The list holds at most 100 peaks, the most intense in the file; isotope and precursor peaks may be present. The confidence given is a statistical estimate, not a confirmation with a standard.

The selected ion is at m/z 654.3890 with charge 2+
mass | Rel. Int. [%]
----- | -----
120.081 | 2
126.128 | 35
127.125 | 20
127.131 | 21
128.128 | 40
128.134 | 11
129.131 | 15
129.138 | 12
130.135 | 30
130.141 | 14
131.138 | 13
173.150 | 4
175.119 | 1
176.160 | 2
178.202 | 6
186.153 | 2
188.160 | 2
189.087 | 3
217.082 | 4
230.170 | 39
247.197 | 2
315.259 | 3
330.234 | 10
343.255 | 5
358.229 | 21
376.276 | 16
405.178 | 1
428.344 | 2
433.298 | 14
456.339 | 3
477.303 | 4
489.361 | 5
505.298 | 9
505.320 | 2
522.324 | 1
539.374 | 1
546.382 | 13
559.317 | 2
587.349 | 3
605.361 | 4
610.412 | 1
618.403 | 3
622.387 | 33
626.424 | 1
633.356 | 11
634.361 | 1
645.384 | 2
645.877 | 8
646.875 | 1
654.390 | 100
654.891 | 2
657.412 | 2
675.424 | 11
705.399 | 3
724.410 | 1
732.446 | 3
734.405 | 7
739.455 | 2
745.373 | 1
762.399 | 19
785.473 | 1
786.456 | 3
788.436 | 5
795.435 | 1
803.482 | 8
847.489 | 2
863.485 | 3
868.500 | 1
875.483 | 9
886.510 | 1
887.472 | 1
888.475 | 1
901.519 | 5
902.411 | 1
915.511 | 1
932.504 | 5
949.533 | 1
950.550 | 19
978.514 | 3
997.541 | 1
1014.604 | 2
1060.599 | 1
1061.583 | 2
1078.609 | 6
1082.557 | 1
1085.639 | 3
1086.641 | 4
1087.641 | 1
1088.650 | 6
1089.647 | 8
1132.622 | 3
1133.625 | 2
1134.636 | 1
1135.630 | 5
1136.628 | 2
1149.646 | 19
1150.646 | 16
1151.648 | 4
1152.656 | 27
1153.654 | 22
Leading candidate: [+229.1629]-QFQELGK[+229.1629] (99%)
PTMs: a TMT 6/10/11-plex tag on the N-terminus and a TMT 6/10/11-plex tag on K7 | Formula: C54[13C]8H100N12[15N]2O16 | Calculated mass: 1306.7651 Da | Bonds covered: 6 of 6 | Protein's organism: Mus musculus | Measured neutral mass: 1306.763 Da | Residues whose order the peaks leave open: none
Peaks accounted for: imm. F 120.081; tag reporter 126.128; tag reporter 127.125; tag reporter 127.131; tag reporter 128.128; tag reporter 128.134; tag reporter 129.131; tag reporter 129.138; tag reporter 130.135; tag reporter 130.141; tag reporter 131.138; whole tag 230.170; a1 330.234; b1 358.229; y1 376.276; internal-FQE 405.178; y2 433.298; a2 477.303; b2 505.298; y3 546.382; a3 605.361; b3 633.356; b3 iso1 634.361; prec-H2O^2 645.384; prec-NH3^2 645.877; prec^2 654.390; prec^2 iso1 654.891; y4-H2O 657.412; y4 675.424; a4 734.405; b4-NH3 745.373; b4 762.399; y5-H2O 785.473; y5-NH3 786.456; y5 803.482; a5 847.489; b5 875.483; b6 932.504; y6 950.550

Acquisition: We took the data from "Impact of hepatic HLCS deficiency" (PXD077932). Origin (species): Mus musculus. The sample: run type: fraction series; material: liver; genotype: Hlcs floxed; time: 24 h fasted; tmt mix: eGFP-injected control and iCre-injected Hlcs liver knockout; fraction: 5. Digestion: trypsin. Mass spectrometer Orbitrap Fusion Lumos, fragmentation HCD.